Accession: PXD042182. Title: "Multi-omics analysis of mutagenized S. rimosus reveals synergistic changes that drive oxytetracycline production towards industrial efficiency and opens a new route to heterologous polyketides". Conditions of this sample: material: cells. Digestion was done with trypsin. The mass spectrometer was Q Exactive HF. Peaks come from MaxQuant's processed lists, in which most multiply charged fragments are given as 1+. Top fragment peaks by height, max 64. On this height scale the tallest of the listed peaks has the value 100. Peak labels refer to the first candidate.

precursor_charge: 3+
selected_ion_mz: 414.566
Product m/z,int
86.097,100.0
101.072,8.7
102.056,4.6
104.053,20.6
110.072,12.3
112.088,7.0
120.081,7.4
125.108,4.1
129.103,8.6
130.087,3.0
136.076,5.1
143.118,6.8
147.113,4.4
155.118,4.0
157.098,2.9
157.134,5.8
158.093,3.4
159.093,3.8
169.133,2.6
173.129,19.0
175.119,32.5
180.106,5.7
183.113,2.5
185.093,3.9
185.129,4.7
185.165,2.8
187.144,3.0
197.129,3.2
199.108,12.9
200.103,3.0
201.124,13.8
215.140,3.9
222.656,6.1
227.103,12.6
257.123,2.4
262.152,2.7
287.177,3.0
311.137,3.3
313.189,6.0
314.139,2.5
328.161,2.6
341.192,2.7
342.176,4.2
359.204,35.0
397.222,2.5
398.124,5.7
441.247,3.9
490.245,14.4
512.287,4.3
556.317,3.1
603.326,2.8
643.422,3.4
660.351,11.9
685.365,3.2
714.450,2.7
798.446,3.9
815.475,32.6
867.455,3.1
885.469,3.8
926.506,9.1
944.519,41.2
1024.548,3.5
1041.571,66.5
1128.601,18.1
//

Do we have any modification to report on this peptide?
No, nothing to report.

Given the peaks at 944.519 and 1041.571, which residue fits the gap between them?
They sit 97.052 apart, and that matches proline (P) (residue mass 97.053).

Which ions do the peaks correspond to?
- y1 +R, 175.119
- y3++ +LR, 222.656
- y4++ +E, 287.177
- y6 +LE, 815.475
- y7 +E, 944.519
- y8 +P, 1041.571
- y9 +S, 1128.601
- b2 +LS, 201.124
- y1-NH3, 158.093
- y4-NH3, 556.317
- y5-NH3, 685.365
- y6-NH3, 798.446
- y7-H2O, 926.506
- y8-NH3, 1024.548
- y8-H2O++, 512.287
- b2-H2O, 183.113
- a2, 173.129
- int. SP-CO, 157.098
- int. SP, 185.093
- int. PE-CO, 199.108
- int. PE, 227.103
- Imm-L/I, 86.097
- Imm-E, 102.056
- Imm-R-NH3, 112.088

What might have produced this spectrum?
LSPELEELRR
Confidence in the match: 99%

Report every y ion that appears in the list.
y1, y3, y4, y6, y7, y8 and y9.

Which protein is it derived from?
Acyl-CoA dehydrogenase (mmgC11, A0ABY3Z5Q7), residues 7 to 16.